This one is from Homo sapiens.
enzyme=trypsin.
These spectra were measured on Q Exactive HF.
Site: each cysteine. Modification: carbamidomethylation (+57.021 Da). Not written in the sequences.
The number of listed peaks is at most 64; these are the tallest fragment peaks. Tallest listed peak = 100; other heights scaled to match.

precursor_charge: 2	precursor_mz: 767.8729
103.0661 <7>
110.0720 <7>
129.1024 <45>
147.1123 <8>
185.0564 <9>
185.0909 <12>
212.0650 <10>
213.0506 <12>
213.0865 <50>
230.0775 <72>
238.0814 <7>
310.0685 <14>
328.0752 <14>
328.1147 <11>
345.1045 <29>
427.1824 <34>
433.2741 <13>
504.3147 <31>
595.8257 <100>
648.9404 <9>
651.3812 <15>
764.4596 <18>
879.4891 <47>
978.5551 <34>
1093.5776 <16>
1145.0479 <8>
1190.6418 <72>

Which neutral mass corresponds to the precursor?
1533.731 Da, from (m/z − 1.00728) × 2.

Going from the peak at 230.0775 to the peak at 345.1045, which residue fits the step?
gap=115.0270; residue=aspartate (D); residue mass=115.0269

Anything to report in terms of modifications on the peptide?
No, nothing to report.

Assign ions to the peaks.
147.1123 is y1; 433.2741 is y4; 504.3147 is y5; 651.3812 is y6; 764.4596 is y7; 879.4891 is y8; 978.5551 is y9; 1093.5776 is y10; 1190.6418 is y11; 595.8257 is y11++; 230.0775 is b2; 345.1045 is b3; 129.1024 is y1-H2O; 212.0650 is b2-H2O; 213.0506 is b2-NH3; 328.0752 is b3-NH3; 185.0909 is DP-CO internal; 213.0865 is DP internal; 328.1147 is DPD internal; 427.1824 is DPDV internal

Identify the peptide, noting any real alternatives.
DNDPDVDLFAGTKK
Conf.: 0.99

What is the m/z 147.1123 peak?
Peak at m/z 147.1123, assigned y1: the last residue (K), charge 1+.